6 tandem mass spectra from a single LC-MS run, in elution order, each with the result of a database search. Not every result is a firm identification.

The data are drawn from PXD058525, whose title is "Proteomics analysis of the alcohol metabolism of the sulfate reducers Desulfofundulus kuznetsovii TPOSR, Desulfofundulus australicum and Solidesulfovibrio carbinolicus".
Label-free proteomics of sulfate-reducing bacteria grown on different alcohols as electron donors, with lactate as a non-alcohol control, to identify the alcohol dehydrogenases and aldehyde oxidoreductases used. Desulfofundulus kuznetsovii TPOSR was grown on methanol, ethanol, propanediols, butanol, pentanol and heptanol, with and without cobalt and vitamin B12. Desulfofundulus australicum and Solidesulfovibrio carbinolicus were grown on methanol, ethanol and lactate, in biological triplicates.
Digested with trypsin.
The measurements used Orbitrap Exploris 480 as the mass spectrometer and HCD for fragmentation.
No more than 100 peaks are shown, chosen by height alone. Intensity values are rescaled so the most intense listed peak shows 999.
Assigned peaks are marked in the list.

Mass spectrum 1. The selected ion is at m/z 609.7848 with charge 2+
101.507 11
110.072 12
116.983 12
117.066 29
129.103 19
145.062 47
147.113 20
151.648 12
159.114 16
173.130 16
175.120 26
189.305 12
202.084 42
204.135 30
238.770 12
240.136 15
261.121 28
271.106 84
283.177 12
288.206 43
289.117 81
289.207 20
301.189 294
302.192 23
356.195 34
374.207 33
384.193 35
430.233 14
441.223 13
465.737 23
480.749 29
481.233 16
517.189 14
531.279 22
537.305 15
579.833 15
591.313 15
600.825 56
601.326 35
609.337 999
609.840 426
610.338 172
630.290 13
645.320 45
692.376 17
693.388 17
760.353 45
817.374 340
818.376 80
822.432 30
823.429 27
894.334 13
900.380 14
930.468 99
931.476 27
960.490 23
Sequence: no peptide assigned
Seems to contain ions of: SGGSIGNNTEPGK/2 at m/z 609.30, with 145.06 b2, 147.11 y1, 202.08 b3, 204.14 y2, 301.19 y3, 430.23 y4, 531.28 y5, 645.32 y6

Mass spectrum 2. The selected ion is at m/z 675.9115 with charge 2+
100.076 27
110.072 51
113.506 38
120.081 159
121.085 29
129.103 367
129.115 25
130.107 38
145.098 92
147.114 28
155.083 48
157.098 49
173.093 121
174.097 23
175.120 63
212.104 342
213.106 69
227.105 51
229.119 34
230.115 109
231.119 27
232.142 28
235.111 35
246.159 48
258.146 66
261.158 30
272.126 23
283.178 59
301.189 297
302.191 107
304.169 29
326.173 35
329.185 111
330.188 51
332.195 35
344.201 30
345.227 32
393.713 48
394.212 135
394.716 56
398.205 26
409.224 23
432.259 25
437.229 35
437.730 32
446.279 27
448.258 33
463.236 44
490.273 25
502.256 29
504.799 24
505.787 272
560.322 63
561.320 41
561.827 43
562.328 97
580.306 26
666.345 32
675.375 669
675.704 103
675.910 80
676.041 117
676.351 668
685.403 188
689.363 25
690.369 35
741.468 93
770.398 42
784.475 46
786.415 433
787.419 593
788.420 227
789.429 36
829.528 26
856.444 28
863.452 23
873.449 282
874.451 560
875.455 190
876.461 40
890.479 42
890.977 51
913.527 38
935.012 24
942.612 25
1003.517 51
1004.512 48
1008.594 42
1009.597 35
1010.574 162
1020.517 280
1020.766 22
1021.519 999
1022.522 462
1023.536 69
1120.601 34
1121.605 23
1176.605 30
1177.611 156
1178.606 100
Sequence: unassigned

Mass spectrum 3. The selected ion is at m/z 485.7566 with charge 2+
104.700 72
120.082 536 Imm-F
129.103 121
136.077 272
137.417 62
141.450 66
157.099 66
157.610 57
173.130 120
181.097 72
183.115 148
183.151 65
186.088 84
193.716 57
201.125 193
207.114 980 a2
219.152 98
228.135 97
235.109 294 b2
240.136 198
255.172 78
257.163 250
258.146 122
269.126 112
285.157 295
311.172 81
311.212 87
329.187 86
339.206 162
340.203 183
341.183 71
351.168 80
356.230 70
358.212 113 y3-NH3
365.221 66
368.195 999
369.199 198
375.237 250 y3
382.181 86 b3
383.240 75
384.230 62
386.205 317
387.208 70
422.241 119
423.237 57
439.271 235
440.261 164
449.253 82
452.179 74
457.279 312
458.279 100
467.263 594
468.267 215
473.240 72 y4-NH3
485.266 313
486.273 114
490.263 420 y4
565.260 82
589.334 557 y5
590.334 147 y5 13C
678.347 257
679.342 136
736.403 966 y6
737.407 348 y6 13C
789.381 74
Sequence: SFFVDLSR 60%

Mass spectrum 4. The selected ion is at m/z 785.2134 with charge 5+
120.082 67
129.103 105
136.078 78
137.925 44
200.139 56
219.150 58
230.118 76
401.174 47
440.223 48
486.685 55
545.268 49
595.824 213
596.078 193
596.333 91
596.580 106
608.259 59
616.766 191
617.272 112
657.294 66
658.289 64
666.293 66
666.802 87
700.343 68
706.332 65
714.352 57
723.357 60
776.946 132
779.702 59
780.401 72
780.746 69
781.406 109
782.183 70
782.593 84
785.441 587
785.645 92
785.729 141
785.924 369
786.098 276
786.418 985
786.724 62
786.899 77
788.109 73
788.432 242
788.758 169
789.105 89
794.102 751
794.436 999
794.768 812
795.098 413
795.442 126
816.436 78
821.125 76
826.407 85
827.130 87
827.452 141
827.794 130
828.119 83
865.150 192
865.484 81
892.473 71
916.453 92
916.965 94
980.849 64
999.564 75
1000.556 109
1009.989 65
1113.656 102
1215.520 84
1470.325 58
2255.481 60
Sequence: unassigned

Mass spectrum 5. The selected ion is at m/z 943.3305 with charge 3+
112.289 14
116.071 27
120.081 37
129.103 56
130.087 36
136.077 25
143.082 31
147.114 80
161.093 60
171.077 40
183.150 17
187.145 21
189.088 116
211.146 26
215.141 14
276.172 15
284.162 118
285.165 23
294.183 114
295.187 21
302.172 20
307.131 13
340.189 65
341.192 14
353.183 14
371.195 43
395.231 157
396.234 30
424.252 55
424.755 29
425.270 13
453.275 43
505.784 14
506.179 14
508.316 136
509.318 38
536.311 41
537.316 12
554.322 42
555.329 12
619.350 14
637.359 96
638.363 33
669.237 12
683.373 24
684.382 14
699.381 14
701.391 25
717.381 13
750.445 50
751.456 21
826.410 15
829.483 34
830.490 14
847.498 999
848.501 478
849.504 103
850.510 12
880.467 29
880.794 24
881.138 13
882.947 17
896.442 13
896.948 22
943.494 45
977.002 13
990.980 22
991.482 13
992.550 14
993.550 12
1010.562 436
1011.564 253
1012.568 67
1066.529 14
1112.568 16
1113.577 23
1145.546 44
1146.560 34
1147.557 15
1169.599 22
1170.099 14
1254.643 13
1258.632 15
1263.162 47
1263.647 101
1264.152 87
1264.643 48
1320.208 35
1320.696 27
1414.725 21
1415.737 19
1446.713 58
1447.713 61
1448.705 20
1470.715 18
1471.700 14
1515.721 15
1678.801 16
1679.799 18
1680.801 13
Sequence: no peptide assigned

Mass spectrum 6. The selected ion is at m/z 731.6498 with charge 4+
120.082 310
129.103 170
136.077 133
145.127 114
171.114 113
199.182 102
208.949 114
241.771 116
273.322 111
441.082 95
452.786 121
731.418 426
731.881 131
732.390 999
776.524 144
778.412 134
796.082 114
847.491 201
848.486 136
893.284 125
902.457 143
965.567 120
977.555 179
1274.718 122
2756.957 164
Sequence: not identified